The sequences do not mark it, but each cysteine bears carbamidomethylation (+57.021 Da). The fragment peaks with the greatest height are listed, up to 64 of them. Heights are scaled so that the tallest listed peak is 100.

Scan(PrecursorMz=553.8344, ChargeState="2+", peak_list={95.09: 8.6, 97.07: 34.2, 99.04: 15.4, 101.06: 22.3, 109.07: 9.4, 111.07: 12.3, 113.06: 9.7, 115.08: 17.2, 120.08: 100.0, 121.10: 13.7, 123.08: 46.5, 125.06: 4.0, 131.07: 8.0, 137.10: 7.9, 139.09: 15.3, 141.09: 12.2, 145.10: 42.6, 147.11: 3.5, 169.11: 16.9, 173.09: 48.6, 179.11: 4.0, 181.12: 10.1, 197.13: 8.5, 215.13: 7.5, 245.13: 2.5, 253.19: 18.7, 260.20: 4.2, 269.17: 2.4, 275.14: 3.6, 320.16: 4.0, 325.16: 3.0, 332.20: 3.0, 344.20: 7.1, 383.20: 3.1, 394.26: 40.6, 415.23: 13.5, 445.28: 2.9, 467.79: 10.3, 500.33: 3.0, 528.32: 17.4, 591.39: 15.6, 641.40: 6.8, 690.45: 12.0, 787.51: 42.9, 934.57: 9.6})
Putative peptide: TAFPVFALLK (uncertain); else TAFPVFALIK (uncertain)
Precursor neutral mass: 1105.654 Da
Annotation, taking the likeliest candidate:
  120.08 imm F
  145.10 a2
  147.11 y1
  173.09 b2
  197.13 internal PV
  245.13 internal FP
  260.20 y2
  320.16 b3
  332.20 internal FAL
  344.20 internal FPV
  394.26 y7++
  415.23 internal AFPV
  445.28 internal FALL
  467.79 y8++
  528.32 internal PVFAL
  591.39 y5
  641.40 internal PVFALL
  690.45 y6
  787.51 y7
  934.57 y8

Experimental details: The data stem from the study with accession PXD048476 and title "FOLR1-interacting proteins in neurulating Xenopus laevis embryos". The specimen is from Xenopus laevis. Proteins were digested with trypsin. Instrument: Q Exactive.